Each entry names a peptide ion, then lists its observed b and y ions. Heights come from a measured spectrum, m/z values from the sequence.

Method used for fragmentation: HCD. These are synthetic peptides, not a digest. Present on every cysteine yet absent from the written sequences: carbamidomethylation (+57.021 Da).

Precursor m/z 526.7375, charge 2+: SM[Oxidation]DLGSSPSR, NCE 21
175.119 2 y1
235.075 41 b2
350.102 31 b3
359.204 20 y3
446.236 17 y4
463.186 44 b4
483.221 5 y9(2+)
520.207 9 b5
533.268 18 y5
590.289 100 y6
607.239 8 b6
694.271 8 b7
703.373 21 y7
818.400 71 y8

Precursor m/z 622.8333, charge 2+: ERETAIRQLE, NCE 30
148.060 5 y1
261.145 6 y2
286.151 6 b2
428.735 16 b7(2+)
492.765 14 b8(2+)
545.304 4 y4
549.307 28 b9(2+)
558.312 100 y9(2+)
587.278 4 b5
658.388 4 y5
700.362 7 b6
830.473 9 y7
959.516 15 y8

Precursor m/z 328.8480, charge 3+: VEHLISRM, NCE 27
150.058 1 y1
306.159 4 y2
366.177 25 b3
378.713 42 y6(2+)
393.191 72 y3
443.234 30 y7(2+)
479.261 5 b4
506.276 81 y4
619.360 100 y5

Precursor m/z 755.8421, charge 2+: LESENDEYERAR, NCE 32
175.119 20 y1
243.134 24 b2
246.156 10 y2
330.166 6 b3
402.257 17 y3
412.206 51 y6(2+)
459.209 3 b4
469.720 6 y7(2+)
526.741 32 y8(2+)
591.263 4 y9(2+)
634.779 100 y10(2+)
688.278 11 b6
694.363 11 y5
699.300 13 y11(2+)
817.321 2 b7
823.406 22 y6
938.433 1 y7
1052.476 4 y8
1265.528 5 b10
1268.550 4 y10
1336.565 7 b11